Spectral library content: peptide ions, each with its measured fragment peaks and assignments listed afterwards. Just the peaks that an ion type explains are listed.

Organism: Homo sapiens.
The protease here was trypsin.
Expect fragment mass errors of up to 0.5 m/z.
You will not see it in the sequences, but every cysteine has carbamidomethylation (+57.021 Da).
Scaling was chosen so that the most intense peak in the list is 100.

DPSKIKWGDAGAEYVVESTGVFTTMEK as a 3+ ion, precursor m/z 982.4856
159.02 37 immonium W
185.03 44 a2
214.98 32 b4^2
407.07 36 y3
508.03 61 y4
541.20 39 b5
609.32 42 y5
678.30 58 b13^2
756.31 50 y6
759.95 54 b14^2
809.29 46 b15^2
859.20 37 b16^2
912.28 64 y8
1045.99 42 y20^2 or b20^2
1100.42 58 y10
1155.40 39 b11
1229.50 76 y11
1230.49 54 y11 13C
1328.67 100 y12
1329.63 47 y12 13C
Certainty: 90%